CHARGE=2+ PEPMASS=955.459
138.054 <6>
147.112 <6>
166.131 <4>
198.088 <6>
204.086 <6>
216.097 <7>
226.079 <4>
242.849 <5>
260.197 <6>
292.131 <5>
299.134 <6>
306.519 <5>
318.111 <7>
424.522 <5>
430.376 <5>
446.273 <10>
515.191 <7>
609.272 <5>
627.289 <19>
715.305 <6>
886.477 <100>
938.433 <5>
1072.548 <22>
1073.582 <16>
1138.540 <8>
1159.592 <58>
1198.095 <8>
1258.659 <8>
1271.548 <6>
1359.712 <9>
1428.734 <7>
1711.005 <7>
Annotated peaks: 147.112 [y1 +K], 260.197 [y2 +I], 446.273 [y3 +W], 886.477 [y7], 1072.548 [y8 +W], 1159.592 [y9 +S], 1258.659 [y10 +V], 1359.712 [y11 +T], 299.134 [b3-H2O], 198.088 [SQ-H2O internal], 216.097 [SQ internal], 627.289 [PQNTW internal]
Best hit: TSQSM[Oxidation]TVSWPQNTWIK
Chance of being right: 0.99
Modifications: oxidation on M5; Elemental formula: C84H128N22O27S; Calculated mass: 1908.9040 Da; Matched intensity: 67%

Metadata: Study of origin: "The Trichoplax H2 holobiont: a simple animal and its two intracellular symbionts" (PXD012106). Organism of origin: Trichoplax sp. H2. Experimental condition: material: whole animals. The digestion used trypsin. Spectra from Q Exactive, fragmentation method HCD.